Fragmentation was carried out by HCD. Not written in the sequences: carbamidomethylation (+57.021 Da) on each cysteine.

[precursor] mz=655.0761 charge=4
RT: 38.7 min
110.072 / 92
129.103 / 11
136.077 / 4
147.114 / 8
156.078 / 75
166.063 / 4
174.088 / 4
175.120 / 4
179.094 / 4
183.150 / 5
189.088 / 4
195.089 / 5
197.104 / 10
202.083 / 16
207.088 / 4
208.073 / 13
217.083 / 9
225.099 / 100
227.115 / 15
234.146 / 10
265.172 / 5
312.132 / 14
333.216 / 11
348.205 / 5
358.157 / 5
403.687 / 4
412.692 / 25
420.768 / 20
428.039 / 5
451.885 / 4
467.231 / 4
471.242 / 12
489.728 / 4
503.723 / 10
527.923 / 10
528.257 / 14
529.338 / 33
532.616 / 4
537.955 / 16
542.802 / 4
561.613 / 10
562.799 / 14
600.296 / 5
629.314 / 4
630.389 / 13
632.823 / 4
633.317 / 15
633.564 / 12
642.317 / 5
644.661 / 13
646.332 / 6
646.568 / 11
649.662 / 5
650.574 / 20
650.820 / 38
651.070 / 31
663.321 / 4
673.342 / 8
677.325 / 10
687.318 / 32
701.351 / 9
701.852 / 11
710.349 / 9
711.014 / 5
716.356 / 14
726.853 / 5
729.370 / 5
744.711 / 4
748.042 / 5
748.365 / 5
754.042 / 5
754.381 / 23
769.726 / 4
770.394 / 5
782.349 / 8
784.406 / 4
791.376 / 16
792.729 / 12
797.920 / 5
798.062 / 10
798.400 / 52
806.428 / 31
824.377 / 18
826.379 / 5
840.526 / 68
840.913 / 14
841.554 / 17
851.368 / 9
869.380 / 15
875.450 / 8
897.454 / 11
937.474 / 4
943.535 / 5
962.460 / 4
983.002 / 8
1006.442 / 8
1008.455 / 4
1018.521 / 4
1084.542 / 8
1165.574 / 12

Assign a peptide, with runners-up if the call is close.
SHSENVSQHPLHVEVLHSEIMAH
Probability: 99%
Other contenders: none found

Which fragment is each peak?
ion	m/z
y1 +H	156.078
y2 +A	227.115
y3 +M	358.157
y4 +I	471.242
y6 +SE	687.318
y7 +H	824.377
y7(2+)	412.692
y10 +EVL	1165.574
y11(2+) +V	632.823
y12(2+) +H	701.351
y14(2+) +PL	806.428
y14(3+)	537.955
y21(3+)	798.400
y22(4+) +H	633.317
b2 +SH	225.099
b3 +S	312.132
b8	869.380
b9 +H	1006.442
b9(2+)	503.723
b12(2+) +PLH	677.325
b12(3+)	451.885
b13(2+) +V	726.853
b14(2+) +E	791.376
b14(3+)	527.923
b15(2+) +V	840.913
b16(2+) +L	897.454
b18(3+) +HS	673.342
b19(3+) +E	716.356
b20(3+) +I	754.042
y7-H2O(2+)	403.687
y9-H2O	1018.521
b2-H2O	207.088
b8-H2O	851.368
a2	197.104
precursor-H2O(4+)	650.574
precursor-NH3(4+)	650.820
int SE-CO	189.088
int SE	217.083
int HPL	348.205
int LHSE	467.231
H immonium	110.072
b14(3+) 13C	528.257
y22(4+) 13C	633.564
precursor-NH3(4+) 13C	651.070
y12(2+) 13C	701.852